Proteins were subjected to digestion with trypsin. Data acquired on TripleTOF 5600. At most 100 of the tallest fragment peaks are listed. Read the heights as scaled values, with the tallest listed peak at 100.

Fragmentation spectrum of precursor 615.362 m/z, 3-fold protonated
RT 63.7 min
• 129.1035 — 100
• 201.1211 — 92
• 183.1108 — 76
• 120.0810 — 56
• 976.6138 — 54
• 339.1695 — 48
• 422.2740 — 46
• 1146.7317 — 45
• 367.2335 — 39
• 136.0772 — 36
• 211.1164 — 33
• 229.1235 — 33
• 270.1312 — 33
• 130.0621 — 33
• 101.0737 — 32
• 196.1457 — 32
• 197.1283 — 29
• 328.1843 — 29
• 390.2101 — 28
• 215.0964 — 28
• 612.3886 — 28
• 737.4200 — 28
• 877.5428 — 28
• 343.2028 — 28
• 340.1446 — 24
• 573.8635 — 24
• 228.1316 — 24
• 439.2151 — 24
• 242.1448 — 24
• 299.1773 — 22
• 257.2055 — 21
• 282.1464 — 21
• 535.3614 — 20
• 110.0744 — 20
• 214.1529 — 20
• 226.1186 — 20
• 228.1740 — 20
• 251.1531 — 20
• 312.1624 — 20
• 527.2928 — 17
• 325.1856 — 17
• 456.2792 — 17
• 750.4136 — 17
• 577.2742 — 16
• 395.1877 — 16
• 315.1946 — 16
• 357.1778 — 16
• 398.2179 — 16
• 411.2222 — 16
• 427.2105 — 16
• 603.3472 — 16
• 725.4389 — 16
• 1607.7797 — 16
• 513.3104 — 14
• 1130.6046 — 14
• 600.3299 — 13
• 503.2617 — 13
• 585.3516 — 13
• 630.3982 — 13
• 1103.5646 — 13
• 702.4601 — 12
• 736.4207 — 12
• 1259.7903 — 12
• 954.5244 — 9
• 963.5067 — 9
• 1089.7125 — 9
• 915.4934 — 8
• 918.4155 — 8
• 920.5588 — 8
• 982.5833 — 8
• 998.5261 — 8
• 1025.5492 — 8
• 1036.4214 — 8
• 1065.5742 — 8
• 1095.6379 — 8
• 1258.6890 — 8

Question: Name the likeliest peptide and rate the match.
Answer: EVEVQLGIVKDVLFKK [near certain]

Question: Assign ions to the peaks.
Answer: 120.0810 is imm F | 201.1211 is a2 | 328.1843 is int VEV | 340.1446 is b3-H2O | 357.1778 is int EVQ | 422.2740 is y3 | 439.2151 is b4-H2O | 456.2792 is int IVKD | 535.3614 is y4 | 573.8635 is y10^2 | 630.3982 is y11^2 | 877.5428 is y7 | 976.6138 is y8 | 1089.7125 is y9 | 1095.6379 is b10 | 1146.7317 is y10 | 1259.7903 is y11

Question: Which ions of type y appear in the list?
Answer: y3, y4, y7, y8, y9, y10 and y11.